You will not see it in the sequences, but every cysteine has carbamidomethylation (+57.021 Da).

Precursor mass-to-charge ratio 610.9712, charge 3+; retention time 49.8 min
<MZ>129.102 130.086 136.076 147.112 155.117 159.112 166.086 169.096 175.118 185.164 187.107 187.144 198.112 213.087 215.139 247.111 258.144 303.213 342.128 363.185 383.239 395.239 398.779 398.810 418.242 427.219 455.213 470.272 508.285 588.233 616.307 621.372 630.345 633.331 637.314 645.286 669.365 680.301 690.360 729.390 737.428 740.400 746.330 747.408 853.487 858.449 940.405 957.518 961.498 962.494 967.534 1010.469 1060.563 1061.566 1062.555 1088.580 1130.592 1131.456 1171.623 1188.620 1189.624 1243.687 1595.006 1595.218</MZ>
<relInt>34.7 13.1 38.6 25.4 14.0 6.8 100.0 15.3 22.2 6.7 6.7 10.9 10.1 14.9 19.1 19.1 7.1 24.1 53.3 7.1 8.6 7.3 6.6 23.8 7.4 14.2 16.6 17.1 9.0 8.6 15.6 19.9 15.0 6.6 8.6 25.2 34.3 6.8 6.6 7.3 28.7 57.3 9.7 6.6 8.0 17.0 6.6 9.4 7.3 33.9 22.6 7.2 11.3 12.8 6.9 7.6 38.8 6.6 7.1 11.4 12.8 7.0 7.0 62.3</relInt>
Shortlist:
* VM(ox)PDEIYNLAAQSHVK	confident, 99%
Modified residues: oxidation on M2; Calculated mass: 1829.8982 Da; Matched intensity: 37%; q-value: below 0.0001; Observed mass: 1829.892 Da
Peak labels: 147.112 is y1 | 383.239 is y3 | 470.272 is y4 | 669.365 is y6 | 740.400 is y7 | 853.487 is y8 | 967.534 is y9 | 1130.592 is y10 | 1243.687 is y11 | 247.111 is b2 | 588.233 is b5 | 129.102 is y1-H2O | 130.086 is y1-NH3 | 418.242 is y8-H2O 2+ | 637.314 is b6-CH4SO | 342.128 is internal PDE | 455.213 is internal PDEI | 136.076 is Y immonium

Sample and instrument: The sample was taken from Schistosoma mansoni. Conditions of this sample: material: esophageal fragment of adult worm; time: adult, 45 days after mouse infection. The digest was prepared with trypsin. Spectra from Q Exactive HF.